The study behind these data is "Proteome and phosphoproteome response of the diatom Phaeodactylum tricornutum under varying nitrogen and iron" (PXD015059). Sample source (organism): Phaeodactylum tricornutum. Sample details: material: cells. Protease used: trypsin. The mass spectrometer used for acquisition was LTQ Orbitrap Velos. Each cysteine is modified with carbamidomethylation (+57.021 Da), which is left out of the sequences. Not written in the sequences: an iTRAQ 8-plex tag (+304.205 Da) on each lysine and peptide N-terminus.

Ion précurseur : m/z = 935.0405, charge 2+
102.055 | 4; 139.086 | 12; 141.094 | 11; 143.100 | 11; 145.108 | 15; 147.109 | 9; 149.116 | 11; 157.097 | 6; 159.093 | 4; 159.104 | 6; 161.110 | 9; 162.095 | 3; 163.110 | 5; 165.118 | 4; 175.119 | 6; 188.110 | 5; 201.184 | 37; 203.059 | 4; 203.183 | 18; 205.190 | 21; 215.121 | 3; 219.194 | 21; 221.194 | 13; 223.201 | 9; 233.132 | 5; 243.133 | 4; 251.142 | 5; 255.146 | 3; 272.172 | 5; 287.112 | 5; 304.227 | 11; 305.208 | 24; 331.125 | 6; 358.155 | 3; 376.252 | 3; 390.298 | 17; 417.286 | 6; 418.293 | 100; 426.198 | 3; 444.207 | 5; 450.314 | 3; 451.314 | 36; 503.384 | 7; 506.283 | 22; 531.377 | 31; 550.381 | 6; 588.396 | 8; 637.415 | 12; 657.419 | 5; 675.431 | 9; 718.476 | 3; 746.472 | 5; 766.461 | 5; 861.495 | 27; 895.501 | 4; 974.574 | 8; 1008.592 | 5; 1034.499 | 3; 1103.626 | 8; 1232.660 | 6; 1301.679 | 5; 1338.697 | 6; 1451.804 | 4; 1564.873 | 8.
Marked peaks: y1 +K at 451.31, y2 +V at 550.38, y3 +S at 637.42, y4 +E at 766.46, y5 +E at 895.50, y6 +L at 1008.59, y10 at 1338.70, y11 +I at 1451.80, b1 +L at 418.29, b2 +I at 531.38, b3 +G at 588.40, b4 +S at 675.43, b5 +A at 746.47, b6 +D at 861.50, b7 +L at 974.57, b8 +E at 1103.63, b9 +E at 1232.66, b4-H2O at 657.42, b10-H2O at 1301.68, a1 at 390.30, a2 at 503.38, a5 at 718.48, int(LE) at 243.13, int(GSAD) at 331.13, imm. E at 102.06
Suggested sequence: LIGSADLEESVK (confidence 99%)
PTMs: only the fixed ones; Chemical formula: C68[13C]14H141N19[15N]2O27; Calculated mass: 1868.0716 Da; Precursor error: -2.8 ppm; Bonds covered: 11 of 11; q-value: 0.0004; Protein match: Mg-protoporphyrin IX chelatase (PHATRDRAFT_50740, B7FTA2); Precursor neutral mass: 1868.066 Da; Order not fixed by the main ion series: none